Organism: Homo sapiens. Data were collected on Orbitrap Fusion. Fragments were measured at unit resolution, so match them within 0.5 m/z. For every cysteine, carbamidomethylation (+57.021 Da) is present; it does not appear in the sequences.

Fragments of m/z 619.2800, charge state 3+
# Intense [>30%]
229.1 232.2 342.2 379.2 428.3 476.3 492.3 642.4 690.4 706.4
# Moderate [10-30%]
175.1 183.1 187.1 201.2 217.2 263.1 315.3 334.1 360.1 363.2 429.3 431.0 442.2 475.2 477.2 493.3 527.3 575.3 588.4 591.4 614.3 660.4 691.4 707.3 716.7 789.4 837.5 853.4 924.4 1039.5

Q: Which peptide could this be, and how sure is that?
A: LDLMDAGTDAM[Oxidation]DVLM[Oxidation]GR [confident, 99%]

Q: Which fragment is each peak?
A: 175.1 = y1, 201.2 = a2, 229.1 = b2, 232.2 = y2, 342.2 = b3, 379.2 = y3, 475.2 = y4-NH3, 492.3 = y4, 493.3 = y4 M+1, 588.4 = b5, 591.4 = y5, 706.4 = y6, 707.3 = y6 M+1, 853.4 = y7, 924.4 = y8, 1039.5 = y9